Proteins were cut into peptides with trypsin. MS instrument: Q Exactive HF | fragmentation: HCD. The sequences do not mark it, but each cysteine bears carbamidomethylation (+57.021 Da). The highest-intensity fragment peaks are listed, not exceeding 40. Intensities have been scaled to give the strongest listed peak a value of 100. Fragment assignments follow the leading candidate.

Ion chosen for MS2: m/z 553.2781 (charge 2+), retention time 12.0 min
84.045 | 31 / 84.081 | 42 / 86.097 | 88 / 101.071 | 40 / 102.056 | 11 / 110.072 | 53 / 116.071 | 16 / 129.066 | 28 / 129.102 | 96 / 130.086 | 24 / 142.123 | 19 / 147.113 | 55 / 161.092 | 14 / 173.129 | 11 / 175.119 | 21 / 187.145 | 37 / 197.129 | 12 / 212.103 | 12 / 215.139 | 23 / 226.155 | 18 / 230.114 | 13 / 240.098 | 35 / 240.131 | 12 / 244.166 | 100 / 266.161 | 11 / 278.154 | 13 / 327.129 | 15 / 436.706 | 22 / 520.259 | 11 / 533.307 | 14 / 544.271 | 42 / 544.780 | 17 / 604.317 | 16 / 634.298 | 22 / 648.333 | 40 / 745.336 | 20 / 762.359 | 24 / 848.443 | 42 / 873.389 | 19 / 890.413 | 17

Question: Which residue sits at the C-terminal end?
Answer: Arginine (R)

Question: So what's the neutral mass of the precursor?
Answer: The calculation (m/z − 1.00728) × 2 returns 1104.542 Da.

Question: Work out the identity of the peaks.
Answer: immonium E-H2O (84.045); immonium K-NH3 (84.081); immonium L/I (86.097); immonium Q (101.071); a1 (102.056); y1 (175.119); a2 (230.114); b2-H2O (240.098); b3-H2O (327.129); y4 (533.307); prec-H2O 2+ (544.271); y5 (648.333); y7 (848.443)

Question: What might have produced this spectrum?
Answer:
1. EQSIDETKR [90%]
2. LTQQNNQMK isolated at M+1 [5%]
The evidence is split between these peptides.

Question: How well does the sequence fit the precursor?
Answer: +0.5 ppm, based on a calculated m/z of 553.2778.

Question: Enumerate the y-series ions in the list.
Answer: y1, y4, y5 and y7.

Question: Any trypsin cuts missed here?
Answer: 1, after K8.

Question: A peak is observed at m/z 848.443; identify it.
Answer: The ion y7 gives the peak at m/z 848.443; it corresponds to the last 7 residues (SIDETKR), charge 1+.